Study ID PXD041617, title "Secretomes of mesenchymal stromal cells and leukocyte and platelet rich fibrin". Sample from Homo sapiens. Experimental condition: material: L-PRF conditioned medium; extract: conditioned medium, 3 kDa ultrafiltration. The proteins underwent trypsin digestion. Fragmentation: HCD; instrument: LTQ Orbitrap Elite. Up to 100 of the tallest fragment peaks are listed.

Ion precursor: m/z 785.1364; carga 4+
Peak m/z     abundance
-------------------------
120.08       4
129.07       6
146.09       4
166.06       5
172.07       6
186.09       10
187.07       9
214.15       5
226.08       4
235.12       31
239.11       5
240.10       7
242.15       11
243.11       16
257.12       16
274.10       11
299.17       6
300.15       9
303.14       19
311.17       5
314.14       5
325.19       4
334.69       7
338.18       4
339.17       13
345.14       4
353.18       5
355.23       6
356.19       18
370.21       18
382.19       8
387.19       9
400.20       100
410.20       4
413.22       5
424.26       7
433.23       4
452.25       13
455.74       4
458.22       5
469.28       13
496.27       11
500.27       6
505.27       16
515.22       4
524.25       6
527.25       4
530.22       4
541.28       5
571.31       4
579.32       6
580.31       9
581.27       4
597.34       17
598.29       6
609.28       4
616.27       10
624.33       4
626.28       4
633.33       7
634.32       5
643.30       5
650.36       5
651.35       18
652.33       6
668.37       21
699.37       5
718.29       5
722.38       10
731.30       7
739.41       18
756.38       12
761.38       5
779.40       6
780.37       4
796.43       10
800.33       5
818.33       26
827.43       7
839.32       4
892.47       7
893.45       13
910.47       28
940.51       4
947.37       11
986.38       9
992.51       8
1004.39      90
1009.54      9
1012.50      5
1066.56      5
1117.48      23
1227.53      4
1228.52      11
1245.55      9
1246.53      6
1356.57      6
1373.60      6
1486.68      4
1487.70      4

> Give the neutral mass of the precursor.
3136.516 Da, found by subtracting 1.00728 from the m/z and multiplying the difference by 4.

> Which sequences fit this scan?
QNLLQAAGNVGQASGELLQQIGESDTDPHF
Confidence: very strong, 99%

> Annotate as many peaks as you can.
303.14: y2
400.20: y3
515.22: y4
616.27: y5
731.30: y6
818.33: y7
947.37: y8
1004.39: y9
1117.48: y10
1245.55: y11
1373.60: y12
1486.68: y13
243.11: b2
356.19: b3
469.28: b4
597.34: b5
668.37: b6
739.41: b7
796.43: b8
910.47: b9
1009.54: b10
1066.56: b11
382.19: y3-H2O
986.38: y9-H2O
1227.53: y11-H2O
1228.52: y11-NH3
1356.57: y12-NH3
226.08: b2-NH3
338.18: b3-H2O
339.17: b3-NH3
452.25: b4-NH3
579.32: b5-H2O
580.31: b5-NH3
650.36: b6-H2O
651.35: b6-NH3
722.38: b7-NH3
779.40: b8-NH3
892.47: b9-H2O
893.45: b9-NH3
992.51: b10-NH3
129.07: int AG
172.07: int GN
186.09: int GQ
187.07: int GE
214.15: int LQ-CO
235.12: int PH
242.15: int LQ
257.12: int QQ
274.10: int SGE
299.17: int QIG
300.15: int GEL
314.14: int AAGN
345.14: int ASGE
355.23: int LLQ
370.21: int LQQ
387.19: int SGEL
120.08: imm(F)
1487.70: y13 iso1

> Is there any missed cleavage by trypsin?
No.

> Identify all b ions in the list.
b2, b3, b4, b5, b6, b7, b8, b9, b10 and b11.

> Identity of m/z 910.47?
m/z 910.47 represents b9, namely the first 9 residues (QNLLQAAGN), charge 1+.

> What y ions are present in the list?
y2, y3, y4, y5, y6, y7, y8, y9, y10, y11, y12 and y13.